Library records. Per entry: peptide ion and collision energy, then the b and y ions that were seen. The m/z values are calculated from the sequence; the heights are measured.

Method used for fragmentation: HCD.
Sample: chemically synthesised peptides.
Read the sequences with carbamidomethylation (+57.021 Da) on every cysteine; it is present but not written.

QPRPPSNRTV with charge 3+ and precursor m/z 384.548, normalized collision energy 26
118.086=6% = y1 / 219.134=6% = y2
337.185=12% = y6++ / 375.235=16% = y3
385.711=14% = y7++ / 463.762=16% = y8++
489.278=95% = y4 / 512.288=58% = y9++
517.778=5% = b9++ / 576.310=100% = y5
673.363=48% = y6 / 770.416=9% = y7

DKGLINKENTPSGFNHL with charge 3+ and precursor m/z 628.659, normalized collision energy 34
132.102=13% = y1 / 244.129=29% = b2
269.161=57% = y2 / 301.151=16% = b3
383.204=24% = y3 / 386.193=32% = y7++
414.235=18% = b4 / 436.717=4% = y8++
449.753=4% = b8++ / 506.775=4% = b9++
527.319=16% = b5 / 530.272=6% = y4
557.299=6% = b10++ / 587.294=26% = y5
622.307=8% = y11++ / 641.362=5% = b6
674.326=33% = y6 / 679.328=11% = y12++
735.870=6% = y13++ / 751.386=18% = b14++
769.457=8% = b7 / 771.378=100% = y7
792.412=3% = y14++ / 808.407=5% = b15++
820.923=12% = y15++ / 872.426=10% = y8
898.499=3% = b8 / 986.469=13% = y9
1113.590=5% = b10 / 1115.512=10% = y10
1243.607=2% = y11

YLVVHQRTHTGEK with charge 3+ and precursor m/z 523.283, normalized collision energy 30
147.113=3% = y1 / 277.155=20% = b2
333.177=2% = y3 / 376.223=4% = b3
414.720=1% = y7++ / 434.225=3% = y4
478.749=4% = y8++ / 547.279=22% = y9++
571.283=1% = y5 / 596.813=33% = y10++
646.347=100% = y11++ / 646.847=64% = b11++
672.331=1% = y6 / 702.889=29% = y12++
711.368=3% = b12++ / 956.491=2% = y8
1093.550=1% = y9

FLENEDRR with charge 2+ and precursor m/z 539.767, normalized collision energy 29
175.119=31% = y1 / 261.160=32% = b2
331.220=100% = y2 / 345.170=45% = y5++
390.202=9% = b3 / 409.691=15% = y6++
446.247=7% = y3 / 466.233=24% = y7++
504.245=2% = b4 / 575.290=2% = y4
633.288=7% = b5 / 689.333=5% = y5
748.315=33% = b6 / 818.375=10% = y6
904.416=14% = b7

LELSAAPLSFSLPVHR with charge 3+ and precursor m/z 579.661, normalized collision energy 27
175.119=6% = y1 / 243.134=97% = b2
254.653=9% = y4++ / 311.195=2% = y5++
312.178=3% = y2 / 354.711=2% = y6++
356.218=9% = b3 / 411.246=2% = y3
428.245=5% = y7++ / 443.250=3% = b4
471.761=6% = y8++ / 508.299=54% = y4
514.287=3% = b5 / 528.303=2% = y9++
576.830=100% = y10++ / 585.324=11% = b6
612.348=39% = y11++ / 621.383=11% = y5
647.867=20% = y12++ / 682.377=7% = b7
691.383=49% = y13++ / 708.415=36% = y6
747.925=75% = y14++ / 795.461=2% = b8
812.446=10% = y15++ / 855.484=26% = y7
882.493=3% = b9 / 942.516=25% = y8
1055.600=5% = y9 / 1116.594=3% = b11
1152.652=34% = y10 / 1223.690=2% = y11
1294.727=1% = y12

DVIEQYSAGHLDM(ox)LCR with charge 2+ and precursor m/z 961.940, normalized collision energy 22
175.119=19% = y1 / 215.103=20% = b2
328.187=29% = b3 / 335.150=15% = y2
448.234=11% = y3 / 457.229=29% = b4
585.288=32% = b5 / 595.269=56% = y4
669.800=24% = y11++ / 710.296=42% = y5
733.829=56% = y12++ / 748.351=51% = b6
798.351=93% = y13++ / 823.380=50% = y6
835.383=23% = b7 / 854.893=87% = y14++
904.427=63% = y15++ / 906.420=14% = b8
960.439=47% = y7 / 1017.460=100% = y8
1088.498=49% = y9 / 1100.501=34% = b10
1175.530=87% = y10 / 1213.585=33% = b11
1328.612=35% = b12 / 1338.593=57% = y11
1466.651=18% = y12 / 1475.647=6% = b13
1588.731=8% = b14 / 1595.694=14% = y13
1748.762=13% = b15

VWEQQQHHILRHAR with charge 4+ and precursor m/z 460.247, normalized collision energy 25
175.119=1% = y1 / 286.155=15% = b2
383.246=4% = y6++ / 415.198=1% = b3
432.578=1% = y10+++ / 451.775=5% = y7++
475.264=8% = y11+++ / 518.278=88% = y12+++
520.305=7% = y8++ / 580.305=100% = y13+++
584.334=7% = y9++ / 648.363=14% = y10++
712.393=11% = y11++ / 776.914=5% = y12++

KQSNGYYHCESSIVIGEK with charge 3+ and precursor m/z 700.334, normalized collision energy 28
147.113=29% = y1 / 257.161=8% = b2
333.177=49% = y3 / 446.261=27% = y4
489.725=25% = b8++ / 545.329=10% = y5
569.740=13% = b9++ / 629.808=29% = y11++
634.262=12% = b10++ / 678.321=31% = b6
777.836=12% = b13++ / 821.383=14% = y14++
827.370=42% = b14++ / 832.477=30% = y8
841.384=30% = b7 / 878.404=11% = y15++
921.920=100% = y16++ / 961.520=26% = y9
976.944=13% = b17++ / 978.443=56% = b8
985.949=45% = y17++ / 1121.551=42% = y10
1258.610=11% = y11

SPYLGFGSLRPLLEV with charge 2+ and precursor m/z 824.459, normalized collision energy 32
118.086=1% = y1 / 185.092=30% = b2
247.129=2% = y2 / 348.155=68% = b3
360.213=2% = y3 / 461.239=15% = b4
518.261=6% = b5 / 539.788=2% = b10++
570.350=6% = y5 / 588.314=1% = b11++
644.856=1% = b12++ / 650.885=1% = y12++
665.329=3% = b6 / 701.398=1% = b13++
726.451=6% = y6 / 765.919=2% = b14++
780.943=3% = y14++ / 839.535=5% = y7
926.567=9% = y8 / 983.588=40% = y9
1078.568=8% = b10 / 1130.657=25% = y10
1187.678=100% = y11 / 1288.705=2% = b12
1300.762=31% = y12 / 1401.789=2% = b13
1463.826=12% = y13

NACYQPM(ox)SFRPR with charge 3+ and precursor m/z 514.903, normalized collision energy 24
175.119=1% = y1 / 186.087=14% = b2
272.172=1% = y2 / 346.118=10% = b3
453.734=25% = y7++ / 517.764=18% = y8++
599.295=62% = y9++ / 637.240=1% = b5
679.311=100% = y10++ / 714.829=10% = y11++

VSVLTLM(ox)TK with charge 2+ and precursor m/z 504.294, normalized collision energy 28
147.113=13% = y1 / 187.108=51% = b2
248.160=6% = y2 / 286.176=20% = b3
361.709=3% = y6++ / 395.196=9% = y3
399.260=3% = b4 / 411.244=14% = y7++
508.280=22% = y4 / 609.328=100% = y5
722.412=100% = y6 / 821.480=53% = y7
908.512=50% = y8

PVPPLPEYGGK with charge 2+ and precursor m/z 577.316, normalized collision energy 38
147.113=5% = y1 / 197.128=11% = b2
204.134=6% = y2 / 261.156=9% = y3
294.181=1% = b3 / 325.661=6% = y6++
382.203=1% = y7++ / 424.219=25% = y4
430.729=7% = y8++ / 479.256=28% = y9++
553.262=4% = y5 / 650.314=100% = y6
763.398=13% = y7 / 860.451=36% = y8
957.504=23% = y9